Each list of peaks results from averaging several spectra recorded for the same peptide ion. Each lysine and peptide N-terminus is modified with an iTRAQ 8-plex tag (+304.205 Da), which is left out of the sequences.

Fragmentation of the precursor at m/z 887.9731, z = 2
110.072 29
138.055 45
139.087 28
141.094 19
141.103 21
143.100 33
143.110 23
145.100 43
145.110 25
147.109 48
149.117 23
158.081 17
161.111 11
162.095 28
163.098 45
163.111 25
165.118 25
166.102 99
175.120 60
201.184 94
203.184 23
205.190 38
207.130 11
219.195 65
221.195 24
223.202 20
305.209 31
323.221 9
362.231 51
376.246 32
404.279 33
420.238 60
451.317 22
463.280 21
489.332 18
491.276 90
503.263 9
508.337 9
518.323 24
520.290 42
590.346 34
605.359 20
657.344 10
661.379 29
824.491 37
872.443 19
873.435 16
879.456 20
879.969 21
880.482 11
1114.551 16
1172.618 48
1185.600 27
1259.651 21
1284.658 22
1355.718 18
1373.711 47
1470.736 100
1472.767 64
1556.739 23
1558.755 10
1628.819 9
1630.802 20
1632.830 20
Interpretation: GEVALENTHPFTR - 0.99
PTMs: only the fixed ones; Molecular formula: C71[13C]7H123N22[15N]O24; Calculated mass: 1773.9317 Da; Intensity explained: 27%; Cleavages seen: 8 of 12; Organism: Escherichia coli
Assigned peaks: y1 = 175.120 | y4 = 520.290 | y5 = 657.344 | y7 = 872.443 | y9 = 1114.551 | y10 = 1185.600 | y11 = 1284.658 | b1 = 362.231 | b2 = 491.276 | b3 = 590.346 | b4 = 661.379 | y4-NH3 = 503.263 | a2 = 463.280 | precursor-NH3(2+) = 879.456 | imm. H = 110.072 | cleaved tag = 305.209 | y7 M+1 = 873.435 | precursor-NH3(2+) M+1 = 879.969 | precursor-NH3(2+) M+2 = 880.482

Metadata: The analysed material came from Escherichia coli. Peptides were fragmented with HCD.